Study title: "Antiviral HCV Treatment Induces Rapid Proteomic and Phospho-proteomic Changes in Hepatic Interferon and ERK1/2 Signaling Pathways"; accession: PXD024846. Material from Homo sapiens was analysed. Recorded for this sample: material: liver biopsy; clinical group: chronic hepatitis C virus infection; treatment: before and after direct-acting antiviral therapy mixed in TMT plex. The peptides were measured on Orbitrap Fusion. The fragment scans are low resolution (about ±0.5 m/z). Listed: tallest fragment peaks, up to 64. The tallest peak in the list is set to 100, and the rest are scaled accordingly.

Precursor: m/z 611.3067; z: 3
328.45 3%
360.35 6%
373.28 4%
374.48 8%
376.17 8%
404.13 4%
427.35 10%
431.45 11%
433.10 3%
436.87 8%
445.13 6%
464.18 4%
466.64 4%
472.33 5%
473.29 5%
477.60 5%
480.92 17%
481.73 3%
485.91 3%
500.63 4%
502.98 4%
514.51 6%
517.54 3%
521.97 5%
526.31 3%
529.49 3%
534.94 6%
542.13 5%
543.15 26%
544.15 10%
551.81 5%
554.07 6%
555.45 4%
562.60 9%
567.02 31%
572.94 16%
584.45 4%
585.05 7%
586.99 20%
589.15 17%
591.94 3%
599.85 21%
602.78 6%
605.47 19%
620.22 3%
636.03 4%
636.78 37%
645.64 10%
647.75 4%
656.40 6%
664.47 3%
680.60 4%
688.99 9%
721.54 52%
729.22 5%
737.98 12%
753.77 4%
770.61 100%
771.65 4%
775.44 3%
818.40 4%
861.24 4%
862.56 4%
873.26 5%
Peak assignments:
- y3, 656.40
- y8++, 636.78
- b2, 464.18
- b4++, 374.48
- b5++, 431.45
- b6++, 480.92
- b8++, 589.15
- b9++, 645.64
- y2 or y7++, 543.15
- prec-H2O+++, 605.47
Rank 1: (tmt)-SM(ox)PWNVDTLS(ph)K(tmt) (98%)
Calculated monoisotopic mass: 1830.8993 Da | Precursor mass error: -0.6 ppm | Intensity explained: 24% | Precursor neutral mass: 1830.898 Da | Order not fixed by the main ion series: S1-M2, D7-T8, S10-K11